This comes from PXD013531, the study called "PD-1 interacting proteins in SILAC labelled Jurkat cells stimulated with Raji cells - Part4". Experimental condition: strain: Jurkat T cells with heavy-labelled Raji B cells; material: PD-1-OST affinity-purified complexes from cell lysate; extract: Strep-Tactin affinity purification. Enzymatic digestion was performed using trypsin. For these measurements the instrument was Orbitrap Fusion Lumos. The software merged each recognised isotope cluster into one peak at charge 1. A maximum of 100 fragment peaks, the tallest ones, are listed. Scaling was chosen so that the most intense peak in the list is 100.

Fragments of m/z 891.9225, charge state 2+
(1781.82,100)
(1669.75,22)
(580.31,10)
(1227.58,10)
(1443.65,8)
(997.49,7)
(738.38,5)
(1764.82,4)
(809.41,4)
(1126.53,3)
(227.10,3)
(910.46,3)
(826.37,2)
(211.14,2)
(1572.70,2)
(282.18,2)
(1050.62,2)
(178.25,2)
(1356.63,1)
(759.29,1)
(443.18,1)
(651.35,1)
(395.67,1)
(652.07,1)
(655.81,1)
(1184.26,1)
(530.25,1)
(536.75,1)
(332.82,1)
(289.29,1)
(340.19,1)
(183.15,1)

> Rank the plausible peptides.
IPESETESTASAPNSPR(+10) - firm

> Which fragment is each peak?
183.15 -> a2; 211.14 -> b2; 227.10 -> internal PE; 282.18 -> y2; 340.19 -> b3; 443.18 -> internal PESE; 580.31 -> y5; 651.35 -> y6; 738.38 -> y7; 809.41 -> y8; 826.37 -> y16-H2O²⁺; 910.46 -> y9; 997.49 -> y10; 1126.53 -> y11; 1227.58 -> y12; 1356.63 -> y13; 1443.65 -> y14; 1572.70 -> y15; 1669.75 -> y16

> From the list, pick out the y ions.
y2, y5, y6, y7, y8, y9, y10, y11, y12, y13, y14, y15 and y16.

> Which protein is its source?
Son of sevenless homolog 1 (SOS1, Q07889), residues 1068 to 1084.